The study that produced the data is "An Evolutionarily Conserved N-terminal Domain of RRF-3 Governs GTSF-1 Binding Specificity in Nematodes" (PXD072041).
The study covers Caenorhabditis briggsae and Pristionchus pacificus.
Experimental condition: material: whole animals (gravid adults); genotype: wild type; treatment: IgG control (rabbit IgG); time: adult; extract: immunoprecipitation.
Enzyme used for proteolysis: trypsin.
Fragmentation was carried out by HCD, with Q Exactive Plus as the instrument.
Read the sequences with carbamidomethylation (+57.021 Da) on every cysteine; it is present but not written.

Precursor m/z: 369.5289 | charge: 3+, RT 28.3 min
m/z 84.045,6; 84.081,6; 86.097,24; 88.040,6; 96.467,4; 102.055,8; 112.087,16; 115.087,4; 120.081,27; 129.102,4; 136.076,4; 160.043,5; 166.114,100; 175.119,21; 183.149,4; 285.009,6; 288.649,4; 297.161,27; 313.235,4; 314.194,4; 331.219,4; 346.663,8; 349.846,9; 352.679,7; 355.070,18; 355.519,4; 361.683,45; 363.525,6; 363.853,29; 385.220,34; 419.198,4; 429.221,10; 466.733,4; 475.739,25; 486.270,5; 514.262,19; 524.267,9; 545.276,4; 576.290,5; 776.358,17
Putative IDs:
- RLDEFDRR | 99%
PTMs: none; Molecular formula: C46H75N17O15; Calculated mass: 1105.5629 Da; Error: +1.8 ppm; Backbone bonds with an ion: 6 of 7; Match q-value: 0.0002; Source protein: Rpn-3 (WBGene00281597, A0A2A6CCR6); Order not fixed by the main ion series: F5-D6
Assignments: 84.045 imm. E-H2O, 86.097 imm. L/I, 88.040 imm. D, 102.055 imm. E, 112.087 imm. R-NH3, 120.081 imm. F, 166.114 y(2)++, 175.119 y(1), 288.649 y(4)-NH3++, 297.161 y(4)++, 314.194 y(2)-NH3, 331.219 y(2), 352.679 y(5)-H2O++, 361.683 y(5)++, 363.525 parent-H2O+++, 363.853 parent-NH3+++, 385.220 b(3), 419.198 y(6)++, 429.221 y(3)-NH3, 466.733 b(7)++, 475.739 y(7)++, 486.270 a(4), 514.262 b(4), 576.290 y(4)-NH3, 776.358 b(6)